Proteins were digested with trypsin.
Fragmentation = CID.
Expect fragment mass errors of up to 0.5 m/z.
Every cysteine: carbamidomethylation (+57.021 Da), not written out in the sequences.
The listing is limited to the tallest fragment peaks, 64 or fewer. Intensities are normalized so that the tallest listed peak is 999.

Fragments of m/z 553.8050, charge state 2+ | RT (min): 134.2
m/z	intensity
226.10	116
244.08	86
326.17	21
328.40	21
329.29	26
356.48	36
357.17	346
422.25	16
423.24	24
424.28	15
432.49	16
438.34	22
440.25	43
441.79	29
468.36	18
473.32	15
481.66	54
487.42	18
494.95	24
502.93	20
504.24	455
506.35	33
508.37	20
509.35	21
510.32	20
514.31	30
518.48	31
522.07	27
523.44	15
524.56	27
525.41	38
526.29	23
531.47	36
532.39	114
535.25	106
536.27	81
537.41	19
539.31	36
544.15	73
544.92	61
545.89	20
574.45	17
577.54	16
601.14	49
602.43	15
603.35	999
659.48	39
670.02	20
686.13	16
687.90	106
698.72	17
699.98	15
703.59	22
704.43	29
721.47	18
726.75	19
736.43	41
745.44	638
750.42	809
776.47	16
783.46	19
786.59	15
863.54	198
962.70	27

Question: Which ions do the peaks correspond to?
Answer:
b2-H2O	226.10
b2	244.08
a3	329.29
b3	357.17
b4	504.24
y4	506.35
b5	601.14
y5	603.35
y6	750.42
y7	863.54
y8	962.70

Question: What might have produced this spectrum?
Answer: [+43.0058]-TVLFPSIMR
Confidence in the match: 0.90

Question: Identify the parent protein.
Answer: Putative adenine deaminase YerA (yerA, O34909), residues 572 to 580.

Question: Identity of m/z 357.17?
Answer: Assignment for m/z 357.17: b3, i.e. the first 3 residues (TVL), charge 1+.